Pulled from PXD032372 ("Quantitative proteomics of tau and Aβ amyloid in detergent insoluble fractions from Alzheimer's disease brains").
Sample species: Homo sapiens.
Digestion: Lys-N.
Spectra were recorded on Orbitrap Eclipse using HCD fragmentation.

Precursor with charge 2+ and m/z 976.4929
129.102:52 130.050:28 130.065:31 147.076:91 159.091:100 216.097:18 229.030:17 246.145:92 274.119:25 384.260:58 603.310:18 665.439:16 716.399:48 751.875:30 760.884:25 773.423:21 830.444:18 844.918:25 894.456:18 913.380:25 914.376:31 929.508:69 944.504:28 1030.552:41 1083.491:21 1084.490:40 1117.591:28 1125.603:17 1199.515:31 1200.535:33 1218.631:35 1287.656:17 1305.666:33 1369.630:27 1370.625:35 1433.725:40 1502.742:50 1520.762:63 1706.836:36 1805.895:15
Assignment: KPTEFIGGVTSTSQSWVQ
Match confidence: 0.99
Modifications: none | Formula: C87H134N22O29 | Precursor error: +1.3 ppm | Bonds covered: 13 of 17 | Source protein: Band 4.1-like protein 3 (EPB41L3, Q9Y2J2) | Position in protein: 807-824 | Protein's organism: Homo sapiens | Neutral mass: 1950.971 Da | Order not fixed by the main ion series: K1-F5
Ion assignments: y1-NH3 130.05, y1 147.08, imm W 159.09, SQ internal 216.10, y2 246.15, SW internal 274.12, b5 603.31, b6 716.40, b15-H2O++ 751.88, b15++ 760.88, b7 773.42, b8 830.44, b16-H2O++ 844.92, b17-H2O++ 894.46, b9 929.51, b10 1030.55, b11 1117.59, b12 1218.63, b13-H2O 1287.66, b13 1305.67, b14 1433.73, b15-H2O 1502.74, b15 1520.76, b16 1706.84, b17 1805.90